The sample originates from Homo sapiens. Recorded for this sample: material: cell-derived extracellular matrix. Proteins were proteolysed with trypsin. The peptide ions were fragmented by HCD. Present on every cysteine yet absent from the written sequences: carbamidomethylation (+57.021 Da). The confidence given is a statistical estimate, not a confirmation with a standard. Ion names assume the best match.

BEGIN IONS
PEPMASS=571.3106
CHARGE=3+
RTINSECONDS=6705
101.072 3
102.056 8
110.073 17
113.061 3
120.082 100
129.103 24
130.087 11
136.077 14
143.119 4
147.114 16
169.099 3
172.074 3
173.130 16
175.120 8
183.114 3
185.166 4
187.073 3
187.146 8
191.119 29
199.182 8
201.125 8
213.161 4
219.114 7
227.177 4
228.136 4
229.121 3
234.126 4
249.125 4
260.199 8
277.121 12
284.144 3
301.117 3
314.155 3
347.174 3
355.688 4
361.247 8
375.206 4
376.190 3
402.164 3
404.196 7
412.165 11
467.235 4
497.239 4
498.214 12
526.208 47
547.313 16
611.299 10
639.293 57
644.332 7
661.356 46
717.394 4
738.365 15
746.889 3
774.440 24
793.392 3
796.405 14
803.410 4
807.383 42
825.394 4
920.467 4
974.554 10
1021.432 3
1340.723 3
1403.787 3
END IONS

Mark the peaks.
m/z 147.114: y1
m/z 260.199: y2
m/z 361.247: y3
m/z 547.313: y5
m/z 661.356: y6
m/z 774.440: y7
m/z 974.554: y9
m/z 412.165: b3
m/z 526.208: b4
m/z 639.293: b5
m/z 738.365: b6
m/z 825.394: b7
m/z 129.103: y1-H2O
m/z 130.087: y1-NH3
m/z 644.332: y6-NH3
m/z 807.383: b7-H2O
m/z 404.196: b7-H2O 2+
m/z 920.467: b8-H2O
m/z 498.214: a4
m/z 611.299: a5
m/z 172.074: internal-NG
m/z 173.130: internal-SI-CO
m/z 183.114: internal-SI-H2O
m/z 185.166: internal-LV-CO
m/z 187.073: internal-GE
m/z 199.182: internal-II-CO
m/z 201.125: internal-SI
m/z 213.161: internal-LV
m/z 227.177: internal-II
m/z 228.136: internal-NL
m/z 301.117: internal-NGE
m/z 402.164: internal-NGET
m/z 101.072: Q immonium
m/z 102.056: E immonium
m/z 110.073: H immonium
m/z 136.077: Y immonium

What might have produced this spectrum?
* (-17.03)-QYHNLVSIINGETLK | 99%

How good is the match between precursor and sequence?
Error +9.3 ppm vs. calculated m/z 571.3053.

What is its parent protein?
Matrix-remodeling-associated protein 5 (MXRA5, Q9NR99), residues 2642 to 2656.

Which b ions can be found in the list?
b3, b4, b5, b6 and b7.